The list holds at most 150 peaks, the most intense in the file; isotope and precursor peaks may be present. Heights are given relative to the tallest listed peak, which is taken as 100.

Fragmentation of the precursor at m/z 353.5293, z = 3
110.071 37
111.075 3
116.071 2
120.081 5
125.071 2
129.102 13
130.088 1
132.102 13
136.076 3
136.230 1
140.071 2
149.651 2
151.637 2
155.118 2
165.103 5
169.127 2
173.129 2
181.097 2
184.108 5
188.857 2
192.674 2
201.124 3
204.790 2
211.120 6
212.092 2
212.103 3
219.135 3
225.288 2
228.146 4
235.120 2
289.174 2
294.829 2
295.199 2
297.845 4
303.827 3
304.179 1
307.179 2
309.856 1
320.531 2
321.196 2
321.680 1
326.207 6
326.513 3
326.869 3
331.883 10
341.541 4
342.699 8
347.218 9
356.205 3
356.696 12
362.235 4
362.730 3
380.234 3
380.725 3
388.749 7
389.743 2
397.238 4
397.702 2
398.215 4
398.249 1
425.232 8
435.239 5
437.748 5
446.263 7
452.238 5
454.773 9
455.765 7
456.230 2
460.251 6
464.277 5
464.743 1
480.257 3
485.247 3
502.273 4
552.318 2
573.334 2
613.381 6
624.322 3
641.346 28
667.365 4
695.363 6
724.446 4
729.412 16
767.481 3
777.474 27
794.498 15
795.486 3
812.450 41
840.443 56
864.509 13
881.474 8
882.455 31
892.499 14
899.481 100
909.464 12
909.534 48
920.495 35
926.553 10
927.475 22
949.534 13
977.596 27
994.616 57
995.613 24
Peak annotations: 132.102: y1, 219.135: y2, 228.146: b2, 356.205: b3, 485.247: b4, 641.346: b5, 356.696: b6 2+, 840.443: b7, 927.475: b8, 201.124: y2-H2O, 211.120: b2-NH3, 624.322: b5-NH3, 695.363: b6-NH3, 909.464: b8-H2O, 812.450: a7, 899.481: a8
Best match: ARQERAQSL
Confidence in the match: 99%
Mods: none
Explained intensity: 33%
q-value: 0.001
Source protein: E3 ubiquitin-protein ligase RNF19A (RNF19A, Q9NV58)
Order taken from the database: A1-R2

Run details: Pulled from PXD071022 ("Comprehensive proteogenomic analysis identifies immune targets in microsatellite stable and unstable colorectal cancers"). The sample was sourced from Homo sapiens. Sample details: material: primary tumor tissue (colon); clinical group: colorectal adenocarcinoma; extract: HLA class I peptides (W6/32 immunoprecipitation). Take into account that no protease digestion was applied to these peptides. The spectra were recorded on Orbitrap Ascend.